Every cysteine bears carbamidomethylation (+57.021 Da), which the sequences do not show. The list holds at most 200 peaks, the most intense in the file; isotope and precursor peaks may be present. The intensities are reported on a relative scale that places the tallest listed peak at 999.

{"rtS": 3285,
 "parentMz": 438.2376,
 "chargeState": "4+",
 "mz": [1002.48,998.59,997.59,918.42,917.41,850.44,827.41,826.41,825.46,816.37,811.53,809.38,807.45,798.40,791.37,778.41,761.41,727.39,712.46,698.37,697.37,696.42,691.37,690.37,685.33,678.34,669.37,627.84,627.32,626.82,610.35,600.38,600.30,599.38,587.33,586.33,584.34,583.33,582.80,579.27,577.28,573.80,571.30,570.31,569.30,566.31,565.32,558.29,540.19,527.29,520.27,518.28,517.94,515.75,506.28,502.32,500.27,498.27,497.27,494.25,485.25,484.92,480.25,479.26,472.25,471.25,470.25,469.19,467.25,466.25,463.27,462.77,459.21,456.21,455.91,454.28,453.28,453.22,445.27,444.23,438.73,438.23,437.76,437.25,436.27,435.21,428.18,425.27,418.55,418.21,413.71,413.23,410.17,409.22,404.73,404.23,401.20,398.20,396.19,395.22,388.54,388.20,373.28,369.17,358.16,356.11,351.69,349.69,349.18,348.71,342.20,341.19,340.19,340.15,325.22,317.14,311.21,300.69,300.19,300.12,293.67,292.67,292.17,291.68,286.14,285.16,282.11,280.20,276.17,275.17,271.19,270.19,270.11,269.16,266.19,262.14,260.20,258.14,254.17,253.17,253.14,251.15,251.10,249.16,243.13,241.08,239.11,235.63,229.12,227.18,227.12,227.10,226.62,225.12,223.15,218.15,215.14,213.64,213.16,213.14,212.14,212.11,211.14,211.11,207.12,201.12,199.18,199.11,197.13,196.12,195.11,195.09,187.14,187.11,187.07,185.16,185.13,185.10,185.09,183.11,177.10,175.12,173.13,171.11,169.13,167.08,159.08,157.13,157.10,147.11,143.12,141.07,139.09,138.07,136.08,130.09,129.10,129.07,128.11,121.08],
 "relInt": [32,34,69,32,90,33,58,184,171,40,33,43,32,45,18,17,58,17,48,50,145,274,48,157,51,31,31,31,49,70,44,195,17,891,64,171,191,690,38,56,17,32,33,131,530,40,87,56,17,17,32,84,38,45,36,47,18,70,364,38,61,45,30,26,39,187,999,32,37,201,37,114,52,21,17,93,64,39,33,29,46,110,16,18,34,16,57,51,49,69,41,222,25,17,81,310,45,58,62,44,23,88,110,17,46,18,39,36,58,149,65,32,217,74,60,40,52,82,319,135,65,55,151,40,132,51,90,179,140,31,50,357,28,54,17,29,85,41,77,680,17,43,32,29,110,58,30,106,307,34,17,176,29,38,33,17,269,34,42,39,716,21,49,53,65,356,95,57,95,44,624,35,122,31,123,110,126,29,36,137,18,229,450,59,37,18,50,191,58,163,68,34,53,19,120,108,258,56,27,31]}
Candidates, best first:
1. LRPSDQEVEIIGHTR | 0.99
Mods: none | Monoisotopic mass: 1748.9169 Da | Precursor error: +2.5 ppm | Bonds covered: 12 of 14 | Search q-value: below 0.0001 | Precursor neutral mass: 1748.921 Da | Order taken from the database: L1-R2, P3-S4
Annotation: 175.12 -> y1 | 276.17 -> y2 | 413.23 -> y3 | 207.12 -> y3^2+ | 470.25 -> y4 | 235.63 -> y4^2+ | 583.33 -> y5 | 292.17 -> y5^2+ | 195.11 -> y5^3+ | 696.42 -> y6 | 348.71 -> y6^2+ | 825.46 -> y7 | 462.77 -> y8^2+ | 527.29 -> y9^2+ | 494.25 -> y13^3+ | 270.19 -> b2 | 454.28 -> b4 | 569.30 -> b5 | 285.16 -> b5^2+ | 697.37 -> b6 | 826.41 -> b7 | 413.71 -> b7^2+ | 395.22 -> y3-H2O | 453.22 -> y4-NH3 | 226.62 -> y4-H2O^2+ | 565.32 -> y5-H2O | 566.31 -> y5-NH3 | 807.45 -> y7-H2O | 404.23 -> y7-H2O^2+ | 518.28 -> y9-H2O^2+ | 582.80 -> y10-NH3^2+ | 253.17 -> b2-NH3 | 436.27 -> b4-H2O | 809.38 -> b7-NH3 | 669.37 -> a6 | 143.12 -> IG-CO internal | 157.10 -> PS-CO internal | 167.08 -> PS-H2O internal | 171.11 -> IG internal | 185.09 -> PS internal | 195.09 -> GH internal | 199.18 -> II-CO internal | 201.12 -> EV-CO internal | 211.11 -> EV-H2O internal | 215.14 -> EI-CO internal | 225.12 -> EI-H2O internal | 227.18 -> II internal | 229.12 -> EV internal | 239.11 -> HT internal | 243.13 -> EI internal | 282.11 -> PSD-H2O internal | 300.12 -> PSD internal | 340.15 -> EVE-H2O internal | 342.20 -> VEI internal | 358.16 -> EVE internal | 428.18 -> PSDQ internal | 471.25 -> EVEI internal | 227.12 -> y4-H2O^2+ 13C | 254.17 -> b2-NH3 13C | 271.19 -> b2 13C | 292.67 -> y5^2+ 13C | 404.73 -> y7-H2O^2+ 13C | 463.27 -> y8^2+ 13C | 472.25 -> EVEI internal 13C | 570.31 -> b5 13C | 584.34 -> y5 13C | 698.37 -> b6 13C | 827.41 -> b7 13C

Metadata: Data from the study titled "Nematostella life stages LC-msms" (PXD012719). Sample source (organism): Nematostella vectensis. Peptides were generated by digestion with trypsin. Measured on Q Exactive (HCD).